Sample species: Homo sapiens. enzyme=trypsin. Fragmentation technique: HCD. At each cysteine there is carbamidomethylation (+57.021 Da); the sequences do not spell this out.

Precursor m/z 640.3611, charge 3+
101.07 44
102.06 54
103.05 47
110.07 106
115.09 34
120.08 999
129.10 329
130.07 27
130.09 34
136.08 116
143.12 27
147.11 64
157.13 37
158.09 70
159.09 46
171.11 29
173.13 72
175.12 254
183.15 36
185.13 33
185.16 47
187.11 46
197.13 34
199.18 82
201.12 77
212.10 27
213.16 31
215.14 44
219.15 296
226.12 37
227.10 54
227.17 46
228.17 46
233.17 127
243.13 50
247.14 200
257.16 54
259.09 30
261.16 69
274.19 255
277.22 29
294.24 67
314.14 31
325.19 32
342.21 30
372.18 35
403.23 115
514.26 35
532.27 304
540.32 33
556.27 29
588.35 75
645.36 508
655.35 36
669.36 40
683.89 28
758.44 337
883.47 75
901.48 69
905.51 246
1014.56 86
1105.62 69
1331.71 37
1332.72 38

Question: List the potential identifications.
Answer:
* VFVKNPESLFLLEEVR | 99%

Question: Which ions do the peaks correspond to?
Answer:
  120.08 imm. F
  645.36 y5
  758.44 y6
  532.27 y4
  219.15 a2
  274.19 y2
  175.12 y1
  905.51 y7
  247.14 b2
  233.17 int LF-CO
  403.23 y3
  1014.56 b9
  199.18 int LL-CO
  201.12 int SL
  588.35 b5
  883.47 b8-H2O
  173.13 int SL-CO
  158.09 y1-NH3
  901.48 b8
  1105.62 y9
  261.16 int LF
  257.16 y2-NH3
  102.06 imm. E
  227.10 int PE
  243.13 int LE
  227.17 int LL
  228.17 int VK
  215.14 int LE-CO
  1332.72 y11 13C
  1331.71 y11
  372.18 int LEE
  514.26 y4-H2O
  314.14 int PES
  259.09 int EE
  342.21 int VKN
  212.10 int NP